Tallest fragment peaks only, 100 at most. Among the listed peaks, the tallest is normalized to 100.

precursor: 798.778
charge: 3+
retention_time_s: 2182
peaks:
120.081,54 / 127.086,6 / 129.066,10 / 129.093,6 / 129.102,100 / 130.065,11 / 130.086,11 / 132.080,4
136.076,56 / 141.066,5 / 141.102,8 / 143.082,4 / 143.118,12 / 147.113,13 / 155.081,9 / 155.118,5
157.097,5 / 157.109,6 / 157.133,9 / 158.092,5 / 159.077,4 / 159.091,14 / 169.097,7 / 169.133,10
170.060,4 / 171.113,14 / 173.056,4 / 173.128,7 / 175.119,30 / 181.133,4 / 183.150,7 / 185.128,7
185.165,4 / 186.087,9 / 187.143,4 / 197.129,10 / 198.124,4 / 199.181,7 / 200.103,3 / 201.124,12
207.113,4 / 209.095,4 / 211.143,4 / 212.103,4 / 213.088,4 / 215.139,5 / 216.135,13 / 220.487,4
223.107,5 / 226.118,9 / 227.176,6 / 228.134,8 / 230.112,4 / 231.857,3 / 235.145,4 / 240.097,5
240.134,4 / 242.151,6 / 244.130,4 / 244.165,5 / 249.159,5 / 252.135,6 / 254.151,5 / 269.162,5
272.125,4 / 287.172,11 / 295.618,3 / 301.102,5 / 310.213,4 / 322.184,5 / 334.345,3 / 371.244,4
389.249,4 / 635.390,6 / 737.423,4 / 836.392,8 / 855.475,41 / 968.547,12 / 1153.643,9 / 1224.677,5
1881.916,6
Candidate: SKAPMRVAVTGAAGQIGYSLLFR as its M+1 isotope
Reliability: 0.90
Lower-ranked matches: -
Modifications: none | Elemental formula: C107H177N31O29S | Matched intensity: 34% | Backbone bonds with an ion: 7 of 22 | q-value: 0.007
Peaks accounted for:
ion	m/z
immonium Y	136.076
immonium F	120.081
y7+	855.475
y1+	175.119
b2+	216.135
b3+	287.172
y10+	1153.643
y5+	635.390
y1-H2O+	157.109
y1-NH3+	158.092
b3-H2O+	269.162
y11+	1224.677
internal TGA-H2O	212.103
b2-H2O+	198.124
internal TGA	230.112
internal GAA	200.103

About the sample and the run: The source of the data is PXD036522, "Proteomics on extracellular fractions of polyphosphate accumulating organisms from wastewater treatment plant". Sample conditions: organism: polyphosphate accumulating organism enrichment (Ca. Accumulibacter, Dechloromonas); material: extracellular polymeric substances of enrichment biomass; treatment: 13C-acetate labelling; medium: mineral medium with acetate and yeast extract; setting: anaerobic-aerobic sequencing batch reactor, end of aerobic phase; extract: alkaline EPS extraction (0.1 M NaOH, 80 °C). Protein cleavage by trypsin. Tandem mass spectra were obtained on Q Exactive by means of HCD fragmentation.